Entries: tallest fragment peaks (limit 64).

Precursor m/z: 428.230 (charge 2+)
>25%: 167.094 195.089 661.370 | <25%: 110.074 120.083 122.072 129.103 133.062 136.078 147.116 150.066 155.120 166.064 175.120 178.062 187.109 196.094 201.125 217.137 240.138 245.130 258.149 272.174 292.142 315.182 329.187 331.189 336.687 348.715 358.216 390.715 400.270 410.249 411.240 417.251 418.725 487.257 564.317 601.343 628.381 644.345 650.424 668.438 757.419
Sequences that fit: {"GHPFIER": "fairly high"}
Modified residues: none | Formula: C39H58N12O10 | Monoisotopic mass: 854.4399 Da | Intensity explained: 67% | Measured neutral mass: 854.445 Da | Stretches of unproven order: G1-H2, I5-E6
Peak labels: immonium H at 110.074; immonium F at 120.083; a2 at 167.094; y1 at 175.120; b2 at 195.089; b2 13C at 196.094; int PF at 245.130; b3 at 292.142; y5^2 at 331.189; int PFI at 358.216; y6-18^2 at 390.715; y3 at 417.251; int PFIE at 487.257; y4 at 564.317; y5-17 at 644.345; y5 at 661.370

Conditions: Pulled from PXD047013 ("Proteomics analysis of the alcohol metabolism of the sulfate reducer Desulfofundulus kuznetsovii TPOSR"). Origin (species): Desulfofundulus sp. TPOSR. The digestion used trypsin. Instrument = Orbitrap Exploris 480; fragmentation = HCD.